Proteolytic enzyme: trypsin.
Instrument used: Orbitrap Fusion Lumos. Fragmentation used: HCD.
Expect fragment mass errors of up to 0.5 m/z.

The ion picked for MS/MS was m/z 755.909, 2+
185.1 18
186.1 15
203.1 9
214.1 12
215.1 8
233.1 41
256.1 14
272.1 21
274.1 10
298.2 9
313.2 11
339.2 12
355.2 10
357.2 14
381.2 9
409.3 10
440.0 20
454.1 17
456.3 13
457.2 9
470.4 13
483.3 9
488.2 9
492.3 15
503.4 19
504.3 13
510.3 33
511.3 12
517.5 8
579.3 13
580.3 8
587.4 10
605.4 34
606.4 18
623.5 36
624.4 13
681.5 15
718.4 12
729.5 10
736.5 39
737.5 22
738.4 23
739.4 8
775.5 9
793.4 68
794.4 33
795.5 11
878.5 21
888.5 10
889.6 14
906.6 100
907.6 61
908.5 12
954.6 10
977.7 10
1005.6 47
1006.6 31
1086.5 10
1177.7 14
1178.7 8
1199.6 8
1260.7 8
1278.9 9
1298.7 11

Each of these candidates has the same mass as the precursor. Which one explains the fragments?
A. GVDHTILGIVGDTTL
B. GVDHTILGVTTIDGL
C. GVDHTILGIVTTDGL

A.

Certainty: 0.99
Peak identities: 906.6 -> b(9) | 793.4 -> b(8) | 907.6 -> b(9) isotope | 1005.6 -> b(10) | 233.1 -> y(2) | 736.5 -> b(7) | 623.5 -> b(6) | 605.4 -> y(6) | 794.4 -> b(8) isotope | 510.3 -> b(5) | 1006.6 -> b(10) isotope | 737.5 -> b(7) isotope | 272.1 -> b(3) | 878.5 -> a(9) | 606.4 -> y(6) isotope | 492.3 -> b(5)-H2O | 1177.7 -> b(12) | 624.4 -> b(6) isotope | 511.3 -> b(5) isotope | 718.4 -> y(7) or b(7)-H2O | 409.3 -> b(4) | 888.5 -> y(9) | 587.4 -> y(6)-H2O | 775.5 -> y(8) or b(8)-H2O | 1278.9 -> b(13) | 381.2 -> a(4) | 1178.7 -> b(12) isotope | 1260.7 -> b(13)-H2O